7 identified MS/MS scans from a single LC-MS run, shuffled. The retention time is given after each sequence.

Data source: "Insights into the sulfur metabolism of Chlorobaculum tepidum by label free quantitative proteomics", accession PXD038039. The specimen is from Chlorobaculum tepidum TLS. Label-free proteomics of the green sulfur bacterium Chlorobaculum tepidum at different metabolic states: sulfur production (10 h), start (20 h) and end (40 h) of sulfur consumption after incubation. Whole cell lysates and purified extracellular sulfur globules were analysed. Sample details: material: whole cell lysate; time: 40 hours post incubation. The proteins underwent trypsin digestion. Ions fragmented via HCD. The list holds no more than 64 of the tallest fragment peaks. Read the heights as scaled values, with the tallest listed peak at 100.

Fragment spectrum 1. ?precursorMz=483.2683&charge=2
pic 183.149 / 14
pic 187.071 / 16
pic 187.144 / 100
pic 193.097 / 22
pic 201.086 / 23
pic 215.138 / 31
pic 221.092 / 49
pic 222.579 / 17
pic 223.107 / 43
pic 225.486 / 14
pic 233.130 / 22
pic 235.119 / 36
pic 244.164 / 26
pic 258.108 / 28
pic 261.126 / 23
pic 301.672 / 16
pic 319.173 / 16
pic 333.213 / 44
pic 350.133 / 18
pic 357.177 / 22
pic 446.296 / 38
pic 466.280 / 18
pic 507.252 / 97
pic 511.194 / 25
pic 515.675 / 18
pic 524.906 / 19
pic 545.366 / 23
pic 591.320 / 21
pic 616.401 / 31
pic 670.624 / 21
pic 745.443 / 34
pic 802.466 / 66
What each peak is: 333.213 -> y3; 446.296 -> y4; 545.366 -> y5; 616.401 -> y6; 745.443 -> y7; 802.466 -> y8; 221.092 -> b2; 350.133 -> b3; 215.138 -> y4-NH3++; 193.097 -> a2; 258.108 -> internal GEA; 357.177 -> internal GEAV
Candidates, best first:
* YGEAVLSVK: secure
RT (min): 79.4

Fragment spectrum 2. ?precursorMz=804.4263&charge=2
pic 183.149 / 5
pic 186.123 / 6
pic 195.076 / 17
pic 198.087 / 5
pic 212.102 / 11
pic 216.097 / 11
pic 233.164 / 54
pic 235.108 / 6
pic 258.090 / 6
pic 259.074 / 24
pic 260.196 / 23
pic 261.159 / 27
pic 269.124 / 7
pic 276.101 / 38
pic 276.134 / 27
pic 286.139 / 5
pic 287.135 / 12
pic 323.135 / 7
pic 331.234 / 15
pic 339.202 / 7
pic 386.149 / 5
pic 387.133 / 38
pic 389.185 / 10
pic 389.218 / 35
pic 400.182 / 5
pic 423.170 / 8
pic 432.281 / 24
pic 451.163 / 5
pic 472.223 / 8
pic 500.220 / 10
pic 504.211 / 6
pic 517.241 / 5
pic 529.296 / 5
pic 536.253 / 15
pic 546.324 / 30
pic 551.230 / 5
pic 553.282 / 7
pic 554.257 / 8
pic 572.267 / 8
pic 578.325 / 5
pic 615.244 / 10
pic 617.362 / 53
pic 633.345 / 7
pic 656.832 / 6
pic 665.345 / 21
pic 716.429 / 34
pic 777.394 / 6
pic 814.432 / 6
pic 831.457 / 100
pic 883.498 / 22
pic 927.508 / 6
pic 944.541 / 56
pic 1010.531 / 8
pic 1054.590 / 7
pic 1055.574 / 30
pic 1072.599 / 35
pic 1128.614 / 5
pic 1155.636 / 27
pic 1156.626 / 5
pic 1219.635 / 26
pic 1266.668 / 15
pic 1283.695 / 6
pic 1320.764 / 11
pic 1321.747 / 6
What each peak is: 260.196 -> y2; 331.234 -> y3; 432.281 -> y4; 546.324 -> y5; 617.362 -> y6; 716.429 -> y7; 831.457 -> y8; 944.541 -> y9; 1072.599 -> y10; 1219.635 -> y11; 261.159 -> b2; 389.218 -> b3; 536.253 -> b4; 777.394 -> b6; 529.296 -> y5-NH3; 814.432 -> y8-NH3; 927.508 -> y9-NH3; 1054.590 -> y10-H2O; 1055.574 -> y10-NH3; 1155.636 -> y11-CH4SO; 1283.695 -> y12-CH4SO; 665.345 -> y12-H2O++; 233.164 -> a2; 198.087 -> internal NT-H2O; 216.097 -> internal NT; 269.124 -> internal ANT-H2O; 276.101 -> internal QM(+15.99); 276.134 -> internal FQ; 286.139 -> internal DVA; 287.135 -> internal ANT; 389.185 -> internal M(+15.99)QI; 400.182 -> internal DVAN; 423.170 -> internal FQM(+15.99); 504.211 -> internal M(+15.99)QID; 517.241 -> internal QM(+15.99)QI; 551.230 -> internal FQM(+15.99)Q
Candidates, best first:
* LFQM(+15.99)QIDVANTALK: secure
RT (min): 118.7

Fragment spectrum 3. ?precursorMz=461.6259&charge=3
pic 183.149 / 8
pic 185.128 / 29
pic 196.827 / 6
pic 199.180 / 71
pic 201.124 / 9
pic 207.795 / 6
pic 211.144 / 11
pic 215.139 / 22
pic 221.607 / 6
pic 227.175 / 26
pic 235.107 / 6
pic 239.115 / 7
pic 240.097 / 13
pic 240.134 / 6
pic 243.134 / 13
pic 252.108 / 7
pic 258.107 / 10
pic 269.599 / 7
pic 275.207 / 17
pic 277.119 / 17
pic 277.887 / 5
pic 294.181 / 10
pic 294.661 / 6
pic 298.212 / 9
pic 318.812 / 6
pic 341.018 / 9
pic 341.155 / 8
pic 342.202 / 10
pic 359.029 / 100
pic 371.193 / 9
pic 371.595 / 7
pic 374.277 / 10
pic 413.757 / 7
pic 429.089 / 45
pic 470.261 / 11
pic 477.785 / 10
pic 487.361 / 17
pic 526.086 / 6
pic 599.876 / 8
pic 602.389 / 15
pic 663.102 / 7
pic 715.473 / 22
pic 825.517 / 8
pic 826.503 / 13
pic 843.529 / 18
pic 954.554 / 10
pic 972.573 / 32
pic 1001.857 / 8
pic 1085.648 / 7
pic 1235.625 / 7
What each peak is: 275.207 -> y2; 374.277 -> y3; 487.361 -> y4; 602.389 -> y5; 715.473 -> y6; 843.529 -> y7; 972.573 -> y8; 1085.648 -> y9; 599.876 -> y10++; 185.128 -> b2; 298.212 -> b3; 825.517 -> y7-H2O; 826.503 -> y7-NH3; 413.757 -> y7-NH3++; 954.554 -> y8-H2O; 477.785 -> y8-H2O++; 342.202 -> internal LDL; 371.193 -> internal LEQ; 470.261 -> internal QLDL
Candidates, best first:
* ALLLEQLDLVKK: secure
RT (min): 143.5

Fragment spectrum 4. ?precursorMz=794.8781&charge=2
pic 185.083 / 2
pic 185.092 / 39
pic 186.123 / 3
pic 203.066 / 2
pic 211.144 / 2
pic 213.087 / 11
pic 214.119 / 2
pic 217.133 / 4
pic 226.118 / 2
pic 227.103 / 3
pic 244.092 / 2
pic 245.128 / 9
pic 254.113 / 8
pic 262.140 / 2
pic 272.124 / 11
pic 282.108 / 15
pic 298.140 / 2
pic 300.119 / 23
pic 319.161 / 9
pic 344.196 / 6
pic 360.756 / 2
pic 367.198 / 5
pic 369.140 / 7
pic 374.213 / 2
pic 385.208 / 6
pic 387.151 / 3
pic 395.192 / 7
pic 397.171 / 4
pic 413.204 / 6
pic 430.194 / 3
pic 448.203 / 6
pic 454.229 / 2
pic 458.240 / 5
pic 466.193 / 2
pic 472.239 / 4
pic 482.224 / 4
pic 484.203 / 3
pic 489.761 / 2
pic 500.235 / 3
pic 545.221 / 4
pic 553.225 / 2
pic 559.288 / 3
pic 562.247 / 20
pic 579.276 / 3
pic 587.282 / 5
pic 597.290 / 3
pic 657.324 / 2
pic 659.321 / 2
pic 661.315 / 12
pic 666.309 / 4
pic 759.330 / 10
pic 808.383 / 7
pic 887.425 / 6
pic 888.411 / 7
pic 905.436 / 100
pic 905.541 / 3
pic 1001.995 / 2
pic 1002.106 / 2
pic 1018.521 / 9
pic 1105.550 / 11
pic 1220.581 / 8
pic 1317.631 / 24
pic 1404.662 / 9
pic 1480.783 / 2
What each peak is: 262.140 -> y2; 319.161 -> y3; 448.203 -> y4; 562.247 -> y5; 661.315 -> y6; 808.383 -> y7; 905.436 -> y8; 1018.521 -> y9; 1105.550 -> y10; 1220.581 -> y11; 1317.631 -> y12; 659.321 -> y12++; 1404.662 -> y13; 185.092 -> b2; 272.124 -> b3; 484.203 -> b5; 430.194 -> y4-H2O; 545.221 -> y5-NH3; 887.425 -> y8-H2O; 888.411 -> y8-NH3; 254.113 -> b3-H2O; 466.193 -> b5-H2O; 553.225 -> b6-H2O; 666.309 -> b7-H2O; 186.123 -> internal VN-CO; 203.066 -> internal DS; 211.144 -> internal LP; 213.087 -> internal PD; 214.119 -> internal VN; 217.133 -> internal PF-CO; 244.092 -> internal NE; 245.128 -> internal PF; 282.108 -> internal SPD-H2O; 300.119 -> internal SPD; 344.196 -> internal PFV; 387.151 -> internal SPDS; 397.171 -> internal PSPD; 413.204 -> internal PDSL; 458.240 -> internal PFVN; 587.282 -> internal PFVNE; 597.290 -> internal PSPDSL; 657.324 -> internal PDSLPF
Candidates, best first:
* SPSPDSLPFVNEGDK: secure
RT (min): 109.0

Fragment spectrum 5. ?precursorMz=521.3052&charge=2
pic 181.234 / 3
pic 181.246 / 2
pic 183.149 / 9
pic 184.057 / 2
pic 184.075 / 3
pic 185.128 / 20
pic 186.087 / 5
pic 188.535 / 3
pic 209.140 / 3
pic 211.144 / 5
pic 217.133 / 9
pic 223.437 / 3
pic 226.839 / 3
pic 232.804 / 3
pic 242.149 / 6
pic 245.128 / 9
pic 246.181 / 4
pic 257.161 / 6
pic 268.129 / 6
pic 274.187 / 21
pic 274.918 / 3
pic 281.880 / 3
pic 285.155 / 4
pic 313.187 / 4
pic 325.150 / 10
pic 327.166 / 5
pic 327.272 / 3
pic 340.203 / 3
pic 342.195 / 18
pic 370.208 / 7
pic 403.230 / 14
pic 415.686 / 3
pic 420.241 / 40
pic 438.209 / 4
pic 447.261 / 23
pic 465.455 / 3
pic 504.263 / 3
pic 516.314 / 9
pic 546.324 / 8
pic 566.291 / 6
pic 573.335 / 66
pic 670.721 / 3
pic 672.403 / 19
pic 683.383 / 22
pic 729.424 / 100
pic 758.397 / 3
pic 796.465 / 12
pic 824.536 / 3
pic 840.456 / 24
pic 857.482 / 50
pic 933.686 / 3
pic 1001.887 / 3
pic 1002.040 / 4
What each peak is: 274.187 -> y2; 403.230 -> y3; 516.314 -> y4; 573.335 -> y5; 672.403 -> y6; 729.424 -> y7; 857.482 -> y8; 185.128 -> b2; 313.187 -> b3; 370.208 -> b4; 257.161 -> y2-NH3; 840.456 -> y8-NH3; 420.241 -> y8-H2O++; 186.087 -> internal QG; 242.149 -> internal LQ; 285.155 -> internal QGV
Candidates, best first:
* ALQGVGLEVR: secure
RT (min): 91.5

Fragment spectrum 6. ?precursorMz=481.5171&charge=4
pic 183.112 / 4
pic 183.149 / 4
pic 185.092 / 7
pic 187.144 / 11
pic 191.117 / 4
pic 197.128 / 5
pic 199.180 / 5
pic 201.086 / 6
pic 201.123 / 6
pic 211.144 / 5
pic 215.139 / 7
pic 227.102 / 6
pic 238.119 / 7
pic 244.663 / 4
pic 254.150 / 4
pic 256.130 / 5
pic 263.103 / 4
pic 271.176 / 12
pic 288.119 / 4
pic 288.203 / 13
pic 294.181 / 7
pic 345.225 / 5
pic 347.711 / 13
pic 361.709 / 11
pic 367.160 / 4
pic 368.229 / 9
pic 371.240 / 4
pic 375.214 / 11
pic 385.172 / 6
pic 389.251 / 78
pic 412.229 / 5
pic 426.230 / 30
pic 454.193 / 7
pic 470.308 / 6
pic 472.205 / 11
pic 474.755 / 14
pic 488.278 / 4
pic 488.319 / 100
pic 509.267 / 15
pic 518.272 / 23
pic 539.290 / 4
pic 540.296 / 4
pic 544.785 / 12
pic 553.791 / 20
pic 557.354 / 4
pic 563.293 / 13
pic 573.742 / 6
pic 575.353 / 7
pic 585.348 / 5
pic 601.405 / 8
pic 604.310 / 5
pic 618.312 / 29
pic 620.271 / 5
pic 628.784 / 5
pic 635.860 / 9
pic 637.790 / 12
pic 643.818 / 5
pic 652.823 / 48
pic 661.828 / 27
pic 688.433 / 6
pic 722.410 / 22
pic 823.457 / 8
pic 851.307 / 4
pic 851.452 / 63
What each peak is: 288.203 -> y2; 389.251 -> y3; 488.319 -> y4; 244.663 -> y4++; 601.405 -> y5; 688.433 -> y6; 488.278 -> y9++; 375.214 -> b3; 585.348 -> b5; 722.410 -> b6; 361.709 -> b6++; 851.452 -> b7; 426.230 -> b7++; 474.755 -> b8++; 518.272 -> b9++; 553.791 -> b10++; 618.312 -> b11++; 661.828 -> b12++; 271.176 -> y2-NH3; 371.240 -> y3-H2O; 470.308 -> y4-H2O; 509.267 -> b9-H2O++; 544.785 -> b10-H2O++; 652.823 -> b12-H2O++; 191.117 -> a2; 557.354 -> a5; 823.457 -> a7; 183.112 -> internal SI-H2O; 183.149 -> internal PL-CO; 185.092 -> internal PS; 187.144 -> internal TL-CO; 197.128 -> internal TL-H2O; 201.086 -> internal AE; 201.123 -> internal SI; 211.144 -> internal PL; 215.139 -> internal TL; 227.102 -> internal EP; 238.119 -> internal PSA-H2O; 256.130 -> internal PSA; 288.119 -> internal SAE; 385.172 -> internal EPSA; 472.205 -> internal PSAES
Candidates, best first:
* FARPLHEPSAESIVTLR: secure
RT (min): 123.4

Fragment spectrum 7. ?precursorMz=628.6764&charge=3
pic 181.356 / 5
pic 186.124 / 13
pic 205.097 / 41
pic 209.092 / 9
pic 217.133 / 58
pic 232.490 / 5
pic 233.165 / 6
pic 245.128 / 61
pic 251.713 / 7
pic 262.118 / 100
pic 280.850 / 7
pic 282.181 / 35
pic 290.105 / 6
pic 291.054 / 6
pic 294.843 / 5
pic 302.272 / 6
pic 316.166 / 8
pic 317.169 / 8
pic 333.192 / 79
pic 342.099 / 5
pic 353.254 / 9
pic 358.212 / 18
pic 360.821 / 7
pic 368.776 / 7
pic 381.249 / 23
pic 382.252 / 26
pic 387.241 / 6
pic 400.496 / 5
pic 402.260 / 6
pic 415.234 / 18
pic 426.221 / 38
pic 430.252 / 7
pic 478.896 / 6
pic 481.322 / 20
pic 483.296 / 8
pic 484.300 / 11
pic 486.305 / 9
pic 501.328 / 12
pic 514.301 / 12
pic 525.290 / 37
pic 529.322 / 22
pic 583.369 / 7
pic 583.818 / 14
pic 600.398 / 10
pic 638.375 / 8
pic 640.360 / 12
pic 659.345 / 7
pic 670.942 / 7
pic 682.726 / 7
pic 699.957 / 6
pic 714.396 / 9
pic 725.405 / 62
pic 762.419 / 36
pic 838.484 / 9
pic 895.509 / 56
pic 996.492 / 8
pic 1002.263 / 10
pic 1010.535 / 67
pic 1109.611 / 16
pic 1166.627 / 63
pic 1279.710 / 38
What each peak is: 426.221 -> y4; 525.290 -> y5; 638.375 -> y6; 725.405 -> y7; 838.484 -> y8; 895.509 -> y9; 1010.535 -> y10; 1109.611 -> y11; 1166.627 -> y12; 583.818 -> y12++; 1279.710 -> y13; 640.360 -> y13++; 762.419 -> y15++; 205.097 -> b2; 262.118 -> b3; 217.133 -> internal PF-CO; 245.128 -> internal PF; 358.212 -> internal PFL; 415.234 -> internal PFLG; 514.301 -> internal PFLGV
Candidates, best first:
* FGGVPFLGVDGISIVGHGR: secure
RT (min): 168.4